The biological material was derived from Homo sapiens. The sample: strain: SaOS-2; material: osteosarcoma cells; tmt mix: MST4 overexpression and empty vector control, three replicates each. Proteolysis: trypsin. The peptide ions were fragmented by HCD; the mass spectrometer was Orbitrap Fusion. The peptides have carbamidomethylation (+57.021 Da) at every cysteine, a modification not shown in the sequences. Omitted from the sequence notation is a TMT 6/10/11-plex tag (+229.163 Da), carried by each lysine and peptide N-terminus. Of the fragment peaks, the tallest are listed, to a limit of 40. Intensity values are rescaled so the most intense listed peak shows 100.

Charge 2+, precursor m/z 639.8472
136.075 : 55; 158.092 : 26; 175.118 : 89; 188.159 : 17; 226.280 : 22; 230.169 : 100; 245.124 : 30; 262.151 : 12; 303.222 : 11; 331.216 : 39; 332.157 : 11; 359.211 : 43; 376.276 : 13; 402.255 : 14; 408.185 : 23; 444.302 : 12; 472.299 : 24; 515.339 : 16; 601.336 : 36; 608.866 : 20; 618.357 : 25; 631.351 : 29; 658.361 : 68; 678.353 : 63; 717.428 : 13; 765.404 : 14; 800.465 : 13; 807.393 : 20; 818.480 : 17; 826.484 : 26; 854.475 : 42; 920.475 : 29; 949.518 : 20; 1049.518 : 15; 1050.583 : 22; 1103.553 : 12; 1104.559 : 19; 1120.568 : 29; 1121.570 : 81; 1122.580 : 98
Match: ELEGPVYSR (very high)
Modified residues: only the fixed ones | Precursor mass error: -1.6 ppm | Measured neutral mass: 1277.680 Da
Assigned peaks:
* 230.169 = whole tag
* 175.118 = y1
* 658.361 = b4
* 678.353 = y6
* 136.075 = immonium Y
* 359.211 = b1
* 854.475 = b6
* 331.216 = a1
* 601.336 = b3
* 245.124 = y2-NH3
* 920.475 = y8
* 158.092 = y1-NH3
* 826.484 = a6
* 472.299 = b2
* 408.185 = y3-NH3
* 807.393 = y7
* 1104.559 = b8
* 262.151 = y2
* 444.302 = a2